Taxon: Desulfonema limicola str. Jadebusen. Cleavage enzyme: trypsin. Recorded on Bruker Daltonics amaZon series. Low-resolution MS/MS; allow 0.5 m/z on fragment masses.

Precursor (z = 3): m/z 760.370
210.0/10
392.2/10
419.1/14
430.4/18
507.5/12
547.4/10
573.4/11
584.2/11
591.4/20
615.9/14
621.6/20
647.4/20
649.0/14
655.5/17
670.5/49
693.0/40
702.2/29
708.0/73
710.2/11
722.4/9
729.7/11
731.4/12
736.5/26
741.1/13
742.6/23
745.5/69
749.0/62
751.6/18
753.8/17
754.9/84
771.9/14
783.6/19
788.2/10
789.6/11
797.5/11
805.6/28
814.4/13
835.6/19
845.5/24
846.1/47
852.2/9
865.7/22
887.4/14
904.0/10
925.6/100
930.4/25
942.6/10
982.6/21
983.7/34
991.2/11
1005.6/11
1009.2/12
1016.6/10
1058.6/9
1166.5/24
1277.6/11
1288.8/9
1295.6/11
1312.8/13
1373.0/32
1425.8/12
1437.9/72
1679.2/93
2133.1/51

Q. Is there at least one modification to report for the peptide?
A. Yes. Mods: carbamidomethylation on C5 and carbamidomethylation on C17.

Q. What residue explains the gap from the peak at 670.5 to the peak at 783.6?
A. The two peaks differ by 113.1; this matches leucine or isoleucine (L/I), residue mass 113.1.

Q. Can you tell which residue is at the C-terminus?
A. The residue is lysine (K).

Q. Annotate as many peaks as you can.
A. {"507.5": "y4", "670.5": "y5", "783.6": "y6", "708.0": "y13^2", "771.9": "y14^2", "845.5": "y15^2", "925.6": "y16^2", "430.4": "b4", "865.7": "b7", "1166.5": "b10", "584.2": "b10^2", "1295.6": "b11", "749.0": "b14^2", "805.6": "b15^2", "887.4": "b16^2", "1016.6": "b18^2", "2133.1": "b19", "573.4": "b5-NH3"}

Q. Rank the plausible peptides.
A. {"SDNLC[+57.0215]FKPGFEGSGIYC[+57.0215]VTK": 0.99}

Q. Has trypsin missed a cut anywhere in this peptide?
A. No site was missed.

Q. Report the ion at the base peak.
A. At m/z 925.6 the ion is y16^2, which denotes the last 16 residues (CFKPGFEGSGIYCVTK), charge 2+.